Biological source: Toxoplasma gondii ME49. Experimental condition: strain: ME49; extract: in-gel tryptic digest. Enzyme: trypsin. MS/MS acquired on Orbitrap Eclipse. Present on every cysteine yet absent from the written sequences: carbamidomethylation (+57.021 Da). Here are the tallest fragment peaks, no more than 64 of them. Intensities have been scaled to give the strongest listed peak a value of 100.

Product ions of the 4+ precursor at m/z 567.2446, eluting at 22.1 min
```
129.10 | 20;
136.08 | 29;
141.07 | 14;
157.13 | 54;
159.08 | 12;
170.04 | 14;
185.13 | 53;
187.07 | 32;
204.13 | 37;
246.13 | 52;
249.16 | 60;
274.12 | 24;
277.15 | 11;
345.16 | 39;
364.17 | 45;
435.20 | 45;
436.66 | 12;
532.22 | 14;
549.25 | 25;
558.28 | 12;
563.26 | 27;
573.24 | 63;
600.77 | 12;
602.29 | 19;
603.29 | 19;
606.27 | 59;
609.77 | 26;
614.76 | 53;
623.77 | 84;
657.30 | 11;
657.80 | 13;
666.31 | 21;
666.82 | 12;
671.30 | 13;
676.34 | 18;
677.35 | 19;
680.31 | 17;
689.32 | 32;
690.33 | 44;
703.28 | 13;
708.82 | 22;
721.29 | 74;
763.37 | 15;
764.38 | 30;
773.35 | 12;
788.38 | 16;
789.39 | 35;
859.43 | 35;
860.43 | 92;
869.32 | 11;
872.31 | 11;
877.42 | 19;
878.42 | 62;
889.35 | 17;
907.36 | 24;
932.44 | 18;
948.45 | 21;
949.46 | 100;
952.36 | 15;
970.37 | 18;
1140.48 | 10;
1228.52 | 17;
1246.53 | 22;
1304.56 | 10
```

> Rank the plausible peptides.
* LYKDDHEEDTIGEDGNACGK | 99%

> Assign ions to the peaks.
623.77: b10 2+, 721.29: y7, 573.24: b9 2+, 249.16: a2, 606.27: y6, 614.76: b10-H2O 2+, 364.17: y3, 435.20: y4, 204.13: y2, 187.07: internal GE, 136.08: immonium Y, 549.25: y5, 907.36: y9, 1246.53: b10, 708.82: b12 2+, 129.10: y1-H2O, 1228.52: b10-H2O, 889.35: y9-H2O, 680.31: b11 2+, 532.22: y5-NH3, 703.28: y7-H2O, 671.30: b11-H2O 2+, 773.35: b13 2+, 159.08: internal GE-CO, 277.15: b2
Likely co-fragmented peptide: CLAVSPDNTR, charge 2, m/z 566.77; its peaks: 274.12: b2, 345.16: b3, 602.29: y5, 689.32: y6, 859.43: y8